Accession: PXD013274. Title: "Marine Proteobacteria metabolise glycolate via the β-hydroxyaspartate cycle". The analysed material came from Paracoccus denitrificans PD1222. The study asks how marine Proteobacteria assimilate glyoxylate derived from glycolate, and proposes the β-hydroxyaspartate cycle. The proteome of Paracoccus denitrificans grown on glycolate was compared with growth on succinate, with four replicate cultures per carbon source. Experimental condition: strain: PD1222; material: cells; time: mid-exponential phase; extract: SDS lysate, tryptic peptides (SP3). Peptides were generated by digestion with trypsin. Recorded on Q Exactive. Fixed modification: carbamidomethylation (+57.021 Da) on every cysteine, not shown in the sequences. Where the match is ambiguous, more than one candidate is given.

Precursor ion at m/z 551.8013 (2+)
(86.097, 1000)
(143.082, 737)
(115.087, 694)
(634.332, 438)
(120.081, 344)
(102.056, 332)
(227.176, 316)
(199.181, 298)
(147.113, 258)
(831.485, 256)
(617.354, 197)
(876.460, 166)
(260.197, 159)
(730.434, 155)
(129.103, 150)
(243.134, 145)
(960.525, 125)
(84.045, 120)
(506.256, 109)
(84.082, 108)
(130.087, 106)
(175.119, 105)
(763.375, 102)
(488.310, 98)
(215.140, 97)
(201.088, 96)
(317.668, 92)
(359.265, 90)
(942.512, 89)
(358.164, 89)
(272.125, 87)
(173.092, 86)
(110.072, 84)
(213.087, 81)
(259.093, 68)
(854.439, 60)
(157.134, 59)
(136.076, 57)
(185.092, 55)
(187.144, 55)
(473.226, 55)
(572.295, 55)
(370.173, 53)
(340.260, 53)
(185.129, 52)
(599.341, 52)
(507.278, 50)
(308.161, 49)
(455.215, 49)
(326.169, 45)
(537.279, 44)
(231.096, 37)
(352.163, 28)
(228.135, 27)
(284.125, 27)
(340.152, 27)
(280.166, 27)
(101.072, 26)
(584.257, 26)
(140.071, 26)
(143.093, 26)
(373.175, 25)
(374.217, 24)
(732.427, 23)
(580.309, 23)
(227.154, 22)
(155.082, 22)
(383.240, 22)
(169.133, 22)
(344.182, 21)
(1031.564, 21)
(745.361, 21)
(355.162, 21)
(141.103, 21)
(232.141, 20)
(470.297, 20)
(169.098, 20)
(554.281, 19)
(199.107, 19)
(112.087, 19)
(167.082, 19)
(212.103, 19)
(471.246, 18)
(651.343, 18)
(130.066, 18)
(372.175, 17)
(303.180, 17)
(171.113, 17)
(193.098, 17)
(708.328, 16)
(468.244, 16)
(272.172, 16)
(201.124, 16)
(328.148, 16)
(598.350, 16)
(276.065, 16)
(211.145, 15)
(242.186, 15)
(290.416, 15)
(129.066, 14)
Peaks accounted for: imm E-H2O (84.045) | imm K-NH3 (84.082) | imm L/I (86.097) | imm E (102.056) | a2 (115.087) | y1-H2O (129.103) | y1-NH3 (130.087) | b2 (143.082) | y1 (147.113) | int AE-CO (173.092) | int TL-CO (187.144) | int AE (201.088) | int TL (215.140) | y2-H2O (242.186) | int LE (243.134) | int EE (259.093) | y2 (260.197) | b3 (272.125) | int ETL-H2O (326.169) | int EEV-H2O (340.152) | int ETL (344.182) | b4-H2O (355.162) | int EEV (358.164) | y3 (359.265) | int LEE (372.175) | b4 (373.175) | b5-H2O (468.244) | y4-H2O (470.297) | int LEEV (471.246) | int ETLE (473.226) | y4 (488.310) | y9-H2O^2 (507.278) | y5-H2O (599.341) | y5 (617.354) | y6 (730.434) | y7 (831.485) | y8-H2O (942.512) | y8 (960.525) | y9 (1031.564)
Matches:
- AAETLEEVLK (99%)
Elemental formula: C48H83N11O18; Calculated mass: 1101.5918 Da; Matched intensity: 62%; Backbone bonds with an ion: 9 of 9; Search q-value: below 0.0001; Organism: Paracoccus denitrificans; Neutral mass: 1101.588 Da; Order not fixed by the main ion series: none